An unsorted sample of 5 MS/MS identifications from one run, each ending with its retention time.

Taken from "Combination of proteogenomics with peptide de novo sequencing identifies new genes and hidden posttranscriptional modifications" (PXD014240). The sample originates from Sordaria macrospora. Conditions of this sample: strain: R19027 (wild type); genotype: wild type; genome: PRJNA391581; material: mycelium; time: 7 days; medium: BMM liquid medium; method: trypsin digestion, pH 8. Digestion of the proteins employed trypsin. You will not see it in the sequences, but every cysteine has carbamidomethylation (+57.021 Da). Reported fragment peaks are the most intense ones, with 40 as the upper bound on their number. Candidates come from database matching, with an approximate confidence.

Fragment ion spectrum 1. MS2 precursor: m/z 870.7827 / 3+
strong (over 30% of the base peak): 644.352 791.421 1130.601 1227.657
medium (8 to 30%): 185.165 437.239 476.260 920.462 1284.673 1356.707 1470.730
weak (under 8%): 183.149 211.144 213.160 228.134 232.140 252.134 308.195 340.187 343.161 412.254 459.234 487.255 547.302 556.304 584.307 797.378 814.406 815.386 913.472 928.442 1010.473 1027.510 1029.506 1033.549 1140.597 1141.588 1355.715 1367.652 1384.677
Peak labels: 232.140 -> y2 | 476.260 -> y4 | 547.302 -> y5 | 644.352 -> y6 | 791.421 -> y7 | 920.462 -> y8 | 1033.549 -> y9 | 1130.601 -> y10 | 1227.657 -> y11 | 1284.673 -> y12 | 1355.715 -> y13 | 1470.730 -> y14 | 213.160 -> b2 | 412.254 -> b4 | 814.406 -> b9 | 913.472 -> b10 | 1027.510 -> b11 | 1140.597 -> b12 | 459.234 -> y4-NH3 | 797.378 -> b9-NH3 | 185.165 -> a2 | 183.149 -> int PI-CO | 211.144 -> int PI | 228.134 -> int NI | 252.134 -> int GPP | 308.195 -> int PPI | 340.187 -> int PIE | 343.161 -> int NID | 437.239 -> int PPIE | 487.255 -> int PIEF | 584.307 -> int PPIEF
First choice: IVAQSSNGGVNIDAGPPIEFPAPFGR
Match probability: 0.99
Runners-up: none found
Elution time: 86.3 minutes

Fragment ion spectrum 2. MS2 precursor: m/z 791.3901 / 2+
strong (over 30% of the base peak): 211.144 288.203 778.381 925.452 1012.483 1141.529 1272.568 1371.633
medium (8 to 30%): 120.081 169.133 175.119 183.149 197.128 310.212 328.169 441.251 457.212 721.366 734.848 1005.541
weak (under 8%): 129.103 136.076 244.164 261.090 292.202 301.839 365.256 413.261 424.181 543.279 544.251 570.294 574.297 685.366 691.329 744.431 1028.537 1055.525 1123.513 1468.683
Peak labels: 175.119 -> y1 | 288.203 -> y2 | 574.297 -> y5 | 721.366 -> y6 | 778.381 -> y7 | 925.452 -> y8 | 1012.483 -> y9 | 1141.529 -> y10 | 1272.568 -> y11 | 1371.633 -> y12 | 1468.683 -> y13 | 734.848 -> y13++ | 211.144 -> b2 | 310.212 -> b3 | 441.251 -> b4 | 570.294 -> b5 | 1123.513 -> y10-H2O | 292.202 -> b3-H2O | 183.149 -> a2 | 413.261 -> a4 | 169.133 -> int PV-CO | 197.128 -> int PV | 261.090 -> int ME | 328.169 -> int PVM | 457.212 -> int PVME | 120.081 -> imm. F
First choice: LPVMESFGFNGDLR
Match probability: 0.99
Runners-up: none found
Elution time: 73.2 minutes

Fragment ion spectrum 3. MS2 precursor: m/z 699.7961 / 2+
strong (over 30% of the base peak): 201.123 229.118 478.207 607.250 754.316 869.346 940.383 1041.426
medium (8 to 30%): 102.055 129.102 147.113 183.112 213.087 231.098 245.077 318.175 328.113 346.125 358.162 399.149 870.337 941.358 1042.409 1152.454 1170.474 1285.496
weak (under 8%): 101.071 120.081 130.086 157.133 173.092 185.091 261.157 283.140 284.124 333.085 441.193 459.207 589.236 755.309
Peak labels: 147.113 -> y1 | 261.157 -> y2 | 318.175 -> y3 | 478.207 -> y4 | 607.250 -> y5 | 754.316 -> y6 | 869.346 -> y7 | 940.383 -> y8 | 1041.426 -> y9 | 1170.474 -> y10 | 1285.496 -> y11 | 229.118 -> b2 | 358.162 -> b3 | 459.207 -> b4 | 129.102 -> y1-H2O | 130.086 -> y1-NH3 | 589.236 -> y5-H2O | 1152.454 -> y10-H2O | 441.193 -> b4-H2O | 201.123 -> a2 | 173.092 -> int TA | 213.087 -> int Q[+0.9840]T-H2O | 231.098 -> int Q[+0.9840]T | 245.077 -> int DQ[+0.9840] | 328.113 -> int DQ[+0.9840]T-H2O | 346.125 -> int DQ[+0.9840]T | 102.055 -> imm. E | 120.081 -> imm. F
First choice: LDQ[+0.9840]TADFECGNK
Match probability: 0.99
Runners-up: none found
Elution time: 27.0 minutes

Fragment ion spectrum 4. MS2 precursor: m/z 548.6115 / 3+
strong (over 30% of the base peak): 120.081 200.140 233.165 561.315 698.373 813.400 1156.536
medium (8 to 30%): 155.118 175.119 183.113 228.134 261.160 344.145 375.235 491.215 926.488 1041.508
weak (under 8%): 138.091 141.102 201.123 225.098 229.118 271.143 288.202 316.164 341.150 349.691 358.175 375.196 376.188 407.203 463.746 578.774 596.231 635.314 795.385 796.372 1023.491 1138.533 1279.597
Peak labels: 175.119 -> y1 | 288.202 -> y2 | 375.235 -> y3 | 561.315 -> y4 | 698.373 -> y5 | 349.691 -> y5++ | 813.400 -> y6 | 407.203 -> y6++ | 926.488 -> y7 | 463.746 -> y7++ | 1041.508 -> y8 | 1156.536 -> y9 | 578.774 -> y9++ | 635.314 -> y10++ | 228.134 -> b2 | 795.385 -> y6-H2O | 796.372 -> y6-NH3 | 1023.491 -> y8-H2O | 1138.533 -> y9-H2O | 358.175 -> b3-NH3 | 200.140 -> a2 | 183.113 -> int SL-H2O | 201.123 -> int SL | 229.118 -> int LD | 233.165 -> int LF-CO | 261.160 -> int LF | 344.145 -> int LDD | 376.188 -> int FLD | 491.215 -> int FLDD | 120.081 -> imm. F
First choice: NLFLDDIN[+0.9840]HWSLR
Match probability: 0.99
Runners-up: none found
Elution time: 73.6 minutes

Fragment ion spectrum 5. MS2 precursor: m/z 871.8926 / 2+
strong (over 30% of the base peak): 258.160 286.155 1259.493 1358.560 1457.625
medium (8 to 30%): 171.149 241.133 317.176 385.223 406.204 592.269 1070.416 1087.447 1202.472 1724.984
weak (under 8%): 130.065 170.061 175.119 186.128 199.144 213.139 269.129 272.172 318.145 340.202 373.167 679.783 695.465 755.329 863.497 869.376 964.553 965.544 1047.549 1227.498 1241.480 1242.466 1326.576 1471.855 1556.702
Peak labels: 175.119 -> y1 | 406.204 -> y4 | 592.269 -> y6 | 755.329 -> y7 | 869.376 -> y8 | 1087.447 -> y9 | 1202.472 -> y10 | 1259.493 -> y11 | 1358.560 -> y12 | 679.783 -> y12++ | 1457.625 -> y13 | 1556.702 -> y14 | 286.155 -> b2 | 385.223 -> b3 | 1070.416 -> y9-NH3 | 1241.480 -> y11-H2O | 1242.466 -> y11-NH3 | 258.160 -> a2 | 171.149 -> int VV-CO | 199.144 -> int VV
First choice: WVVVGDW[+31.9898]NYGEGSSR
Match probability: 0.90
Runners-up: none found
Elution time: 60.1 minutes